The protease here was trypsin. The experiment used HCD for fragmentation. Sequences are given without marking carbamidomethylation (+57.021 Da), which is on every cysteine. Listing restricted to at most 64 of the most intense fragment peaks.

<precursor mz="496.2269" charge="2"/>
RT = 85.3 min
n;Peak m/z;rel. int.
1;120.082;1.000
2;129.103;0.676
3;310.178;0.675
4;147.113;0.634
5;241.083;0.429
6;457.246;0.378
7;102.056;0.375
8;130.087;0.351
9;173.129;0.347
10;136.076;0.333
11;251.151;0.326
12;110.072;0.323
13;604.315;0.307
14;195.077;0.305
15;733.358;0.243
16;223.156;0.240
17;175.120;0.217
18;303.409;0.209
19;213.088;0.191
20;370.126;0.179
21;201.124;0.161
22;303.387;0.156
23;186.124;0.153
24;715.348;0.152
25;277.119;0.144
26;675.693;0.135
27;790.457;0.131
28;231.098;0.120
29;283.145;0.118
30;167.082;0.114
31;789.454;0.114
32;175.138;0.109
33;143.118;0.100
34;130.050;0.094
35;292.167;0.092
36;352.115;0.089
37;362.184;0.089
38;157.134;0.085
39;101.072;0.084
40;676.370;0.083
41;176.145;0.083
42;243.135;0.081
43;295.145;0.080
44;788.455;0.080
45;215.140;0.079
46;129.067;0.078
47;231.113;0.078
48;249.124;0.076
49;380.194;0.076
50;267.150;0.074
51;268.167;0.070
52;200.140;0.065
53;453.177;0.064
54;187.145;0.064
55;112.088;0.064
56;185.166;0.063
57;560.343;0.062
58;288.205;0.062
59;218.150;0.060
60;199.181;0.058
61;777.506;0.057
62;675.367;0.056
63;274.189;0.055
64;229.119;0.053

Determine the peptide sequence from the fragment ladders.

Precursor: m/z 496.2269; charge: 2+; neutral mass: 990.439 Da.

Beginning at water plus a proton (19.018), read the y ions from the C-terminus:
y1 147.113: +128.095 = K
y2 310.178: +163.065 = Y
y3 457.246: +147.068 = F
y4 604.315: +147.069 = F
y5 733.358: +129.043 = E
From the last y ion to the whole peptide (MH+): 258.09 = a gap consistent with E + E

Combined: <258.09>EFFYK. These steps give only the mass of each gap.

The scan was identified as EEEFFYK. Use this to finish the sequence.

Gap 258.09 -> EE (258.085)
Whole peptide: calculated 990.433 Da, measured 990.439.

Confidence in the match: 99%
Ion assignments: {"imm. F": 120.082, "y1-18": 129.103, "y2": 310.178, "y1": 147.113, "b2-18": 241.083, "y3": 457.246, "a1": 102.056, "y1-17": 130.087, "imm. Y": 136.076, "y4": 604.315, "y5": 733.358, "b3-18": 370.126, "y5-18": 715.348, "int. EF": 277.119, "a2": 231.098, "y2-18": 292.167, "int. FF": 295.145, "int. EF-28": 249.124, "int. FF-28": 267.150}